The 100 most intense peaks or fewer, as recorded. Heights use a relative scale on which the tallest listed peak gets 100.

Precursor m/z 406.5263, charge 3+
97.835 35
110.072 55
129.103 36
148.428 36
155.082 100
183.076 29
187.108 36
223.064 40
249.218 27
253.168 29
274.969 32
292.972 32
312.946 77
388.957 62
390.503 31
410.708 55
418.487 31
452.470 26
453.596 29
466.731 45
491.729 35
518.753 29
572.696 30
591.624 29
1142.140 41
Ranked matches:
1. [Gln->pyro-Glu]-QASQDVGQHHK: 0.60
2. something else: 0.40
Identified fragments: imm. H at 110.07; y1-H2O+ at 129.10; a2+ at 155.08; b2+ at 183.08; y7++ at 410.71

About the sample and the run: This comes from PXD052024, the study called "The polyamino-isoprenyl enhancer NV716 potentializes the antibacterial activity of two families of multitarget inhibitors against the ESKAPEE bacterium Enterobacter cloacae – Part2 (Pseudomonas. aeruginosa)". Species: Pseudomonas aeruginosa BWHPSA046. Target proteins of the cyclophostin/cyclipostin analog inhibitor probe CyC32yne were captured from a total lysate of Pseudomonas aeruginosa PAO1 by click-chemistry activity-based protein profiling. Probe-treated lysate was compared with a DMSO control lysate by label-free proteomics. Sample conditions: strain: PAO1; material: total cell lysate; extract: streptavidin enrichment of desthiobiotin-clicked proteins. Cleavage enzyme: trypsin. MS instrument: Q Exactive Plus. Peaks come from MaxQuant's processed lists, in which most multiply charged fragments are given as 1+.